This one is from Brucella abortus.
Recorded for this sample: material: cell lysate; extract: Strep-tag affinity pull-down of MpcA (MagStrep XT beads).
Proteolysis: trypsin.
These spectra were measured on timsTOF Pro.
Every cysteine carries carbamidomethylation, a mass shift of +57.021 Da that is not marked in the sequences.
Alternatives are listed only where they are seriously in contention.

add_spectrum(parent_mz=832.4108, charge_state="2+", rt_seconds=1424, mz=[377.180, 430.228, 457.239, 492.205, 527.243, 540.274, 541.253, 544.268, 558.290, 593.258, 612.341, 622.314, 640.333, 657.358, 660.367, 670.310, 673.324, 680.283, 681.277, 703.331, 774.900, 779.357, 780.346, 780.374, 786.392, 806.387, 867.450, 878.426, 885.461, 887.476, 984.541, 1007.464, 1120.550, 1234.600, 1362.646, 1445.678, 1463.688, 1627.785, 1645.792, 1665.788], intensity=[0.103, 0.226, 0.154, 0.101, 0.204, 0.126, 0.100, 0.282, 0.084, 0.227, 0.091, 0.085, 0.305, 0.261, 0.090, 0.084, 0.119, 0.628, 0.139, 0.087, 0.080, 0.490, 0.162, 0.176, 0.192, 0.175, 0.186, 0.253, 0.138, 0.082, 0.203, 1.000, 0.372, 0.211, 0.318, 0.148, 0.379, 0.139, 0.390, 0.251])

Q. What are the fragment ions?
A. [(377.18, "y(3) +SDR"), (492.21, "y(4) +D"), (593.26, "y(5) +T"), (680.28, "y(6) +S"), (779.36, "y(7) +V"), (878.43, "y(8) +V"), (1007.46, "y(9) +E"), (1120.55, "y(10) +I"), (1234.60, "y(11) +N"), (1362.65, "y(12) +Q"), (1463.69, "y(13) +T"), (430.23, "b(4)"), (544.27, "b(5) +N"), (657.36, "b(6) +I"), (786.39, "b(7) +E"), (885.46, "b(8) +V"), (984.54, "b(9) +V"), (673.32, "y(12)-17^2+"), (1445.68, "y(13)-18"), (527.24, "b(5)-17"), (640.33, "b(6)-17"), (867.45, "b(8)-18"), (457.24, "internal TQNI")]

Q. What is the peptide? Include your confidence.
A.
1. VTTQNIEVVSTDSDR, probability 99%

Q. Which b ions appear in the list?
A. b4, b5, b6, b7, b8 and b9.

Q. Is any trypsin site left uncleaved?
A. Missed cleavages: none.